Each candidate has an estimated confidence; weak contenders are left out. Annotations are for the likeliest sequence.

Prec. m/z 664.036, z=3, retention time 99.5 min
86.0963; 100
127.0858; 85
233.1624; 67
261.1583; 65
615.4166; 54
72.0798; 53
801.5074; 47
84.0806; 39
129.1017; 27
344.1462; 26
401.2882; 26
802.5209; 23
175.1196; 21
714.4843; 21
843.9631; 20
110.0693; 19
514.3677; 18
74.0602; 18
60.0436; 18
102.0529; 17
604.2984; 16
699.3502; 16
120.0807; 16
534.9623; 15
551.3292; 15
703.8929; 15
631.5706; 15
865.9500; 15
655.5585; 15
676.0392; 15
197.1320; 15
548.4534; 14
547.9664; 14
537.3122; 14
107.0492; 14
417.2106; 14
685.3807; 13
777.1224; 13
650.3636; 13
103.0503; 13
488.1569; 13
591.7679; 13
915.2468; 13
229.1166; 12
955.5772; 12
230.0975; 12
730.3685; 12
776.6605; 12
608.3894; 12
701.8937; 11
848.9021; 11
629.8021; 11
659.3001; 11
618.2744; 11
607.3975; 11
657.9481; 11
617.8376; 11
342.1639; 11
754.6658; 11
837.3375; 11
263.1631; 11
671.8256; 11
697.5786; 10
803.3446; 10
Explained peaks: {"y1 +R": 175.1196, "y3 +IL": 401.2882, "y4 +L": 514.3677, "y5 +T": 615.4166, "y6 +V": 714.4843, "y7 +S": 801.5074, "b2 +IF": 261.1583, "b5 +VED": 604.2984, "y8-NH3": 955.5772, "y12-NH3²⁺": 685.3807, "b11-H2O²⁺": 629.8021, "a2": 233.1624, "VE internal": 229.1166, "VED internal": 344.1462, "immonium S": 60.0436, "immonium V": 72.0798, "immonium T": 74.0602, "immonium L/I": 86.0963, "immonium F": 120.0807}
Proposed sequence: IFVEDVEDAK(+43.01)SVTLILR
ID confidence: 0.90
Chemical formula: C89H148N22O29
Matched intensity: 46%
Backbone bonds with an ion: 8 of 16
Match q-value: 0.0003

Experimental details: The biological source of the sample is Haloferax mediterranei ATCC 33500. Experimental condition: strain: R-4 (ATCC 33500); material: membrane fraction (detergent micelles); genotype: wild type; treatment: anaerobic with 50 mM nitrate (denitrifying); time: 6 days anaerobic incubation; medium: 20% salt water with 0.5% yeast extract; extract: Triton X-100 solubilised membrane proteins; method: reversed-phase peptide LC, positive ESI QTOF, Auto MS/MS. The proteins had been digested by trypsin. Frag. method: CID.